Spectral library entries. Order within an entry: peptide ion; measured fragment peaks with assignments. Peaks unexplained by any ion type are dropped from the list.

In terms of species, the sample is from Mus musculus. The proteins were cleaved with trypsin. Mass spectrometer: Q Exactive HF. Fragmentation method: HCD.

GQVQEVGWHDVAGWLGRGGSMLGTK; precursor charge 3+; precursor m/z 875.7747
101.071 11 imm. Q
110.072 15 imm. H
129.102 20 y1-H2O
130.086 14 y1-NH3
147.113 31 y1
159.091 8 imm. W
169.061 18 b2-NH3
186.088 100 b2
228.134 18 int QV
258.107 10 int QE
285.155 28 b3
305.181 10 y3
357.177 14 int VQE
396.186 8 b4-NH3
525.229 9 b5-NH3
542.256 9 b5
641.324 10 b6
745.394 9 y15++
802.905 15 y16++
814.073 25 y23+++
866.421 44 b8-H2O
867.409 8 b8-NH3
869.765 8 precursor-H2O+++
870.098 28 precursor-NH3+++
871.456 57 y17++
963.488 10 y10
964.493 26 y18++
983.982 8 y19-H2O++
992.997 85 y19++
1042.527 42 y20++
1098.022 10 y21-H2O++
1098.531 16 y21-NH3++
1104.513 7 b21++
1107.055 41 y21++
1162.575 28 y22-NH3++
1171.086 31 y22++
1220.618 18 y23++
1319.665 11 y13
1390.703 10 y14
P(correct): 0.99

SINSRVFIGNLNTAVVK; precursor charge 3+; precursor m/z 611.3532
120.081 32 imm. F
129.102 24 y1-H2O
130.086 20 y1-NH3
147.113 30 y1
171.113 4 int IG
172.072 4 int GN
173.129 100 y3++
200.140 4 int IN-CO
201.123 23 b2
216.098 4 int NT
228.134 6 int IN
246.181 13 y2
345.250 5 y3
386.204 5 int NTAV
416.289 5 y4
517.336 9 y5
558.301 7 b5
631.379 23 y6
657.366 12 b6
744.473 8 y7
759.434 4 y14++
804.439 27 b7
807.956 16 y15-NH3++
816.468 44 y15++
858.511 6 y8
898.502 6 y9-NH3
915.529 23 y9
917.524 11 b8
974.542 9 b9
1088.591 10 b10
P(correct): 0.99

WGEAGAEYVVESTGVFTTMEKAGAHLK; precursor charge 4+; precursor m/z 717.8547
102.055 28 imm. E
104.053 14 imm. M
110.072 24 imm. H
120.081 35 imm. F
129.102 26 y1-H2O
130.086 13 y1-NH3
136.076 100 imm. Y
147.113 22 y1
159.091 22 imm. W
201.123 27 int VE-CO
229.119 26 int VE
260.197 15 y2
373.149 11 b3
525.317 14 y5
572.243 10 b6
593.819 14 y11++
596.353 14 y6
667.350 45 y12++
701.285 42 b7
724.449 13 y7
745.397 61 y14++
795.918 31 y15++
830.430 11 y16-H2O++
830.922 9 y16-NH3++
839.436 72 y16++
853.488 16 y8
864.352 66 b8
894.950 20 y17-H2O++
903.958 73 y17++
944.490 12 y18-H2O++
953.494 49 y18++
963.418 51 b9
984.535 17 y9
1062.491 12 b10
1085.582 22 y10
1186.626 31 y11
1333.696 31 y12
P(correct): 0.99